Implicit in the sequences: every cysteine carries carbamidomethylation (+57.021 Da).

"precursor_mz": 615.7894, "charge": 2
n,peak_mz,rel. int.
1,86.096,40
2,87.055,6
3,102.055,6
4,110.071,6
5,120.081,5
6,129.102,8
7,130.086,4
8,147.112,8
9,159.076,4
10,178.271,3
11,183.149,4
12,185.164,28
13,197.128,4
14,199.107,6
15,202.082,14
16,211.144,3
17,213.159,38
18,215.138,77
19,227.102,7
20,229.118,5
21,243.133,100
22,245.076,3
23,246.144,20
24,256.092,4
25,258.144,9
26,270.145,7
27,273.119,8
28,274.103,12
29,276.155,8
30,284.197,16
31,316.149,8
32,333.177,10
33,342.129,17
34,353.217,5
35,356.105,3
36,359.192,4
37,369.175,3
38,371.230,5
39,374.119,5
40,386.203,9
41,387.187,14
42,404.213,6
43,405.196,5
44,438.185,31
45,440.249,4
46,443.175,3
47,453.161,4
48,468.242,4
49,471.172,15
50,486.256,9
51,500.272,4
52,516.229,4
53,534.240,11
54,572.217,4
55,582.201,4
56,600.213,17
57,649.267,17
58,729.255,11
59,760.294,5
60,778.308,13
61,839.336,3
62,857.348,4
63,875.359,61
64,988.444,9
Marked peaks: 86.096 [L/I immonium] | 102.055 [E immonium] | 129.102 [y1-H2O+] | 130.086 [y1-NH3+] | 147.112 [y1+] | 183.149 [internal LP-CO] | 199.107 [internal PE-CO] | 211.144 [internal LP] | 215.138 [a2+] | 227.102 [internal PE] | 243.133 [b2+] | 245.076 [internal ED] | 258.144 [y2-H2O+] | 276.155 [y2+] | 342.129 [internal PED] | 374.119 [internal EDE] | 387.187 [y3-H2O+] | 405.196 [y3+] | 438.185 [y7++] | 471.172 [internal PEDE] | 516.229 [y4-H2O+] | 534.240 [y4+] | 600.213 [internal PEDEE] | 649.267 [y5+] | 729.255 [internal PEDEEE] | 760.294 [y6-H2O+] | 778.308 [y6+] | 857.348 [y7-H2O+] | 875.359 [y7+] | 988.444 [y8+]
Plausible peptides:
1) LELPEDEEEK (prob. 0.99)
Modifications: none
Precursor error: -1.7 ppm
Backbone bonds with an ion: 8 of 9
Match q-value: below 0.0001

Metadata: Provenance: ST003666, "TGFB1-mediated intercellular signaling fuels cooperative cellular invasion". Sample organism: Homo sapiens. The sample: material: conditioned medium; strain: leader subpopulation. The protein sample was treated with trypsin for digestion. The measurements used Thermo Orbitrap Fusion Lumos Tribrid as the mass spectrometer and HCD for fragmentation.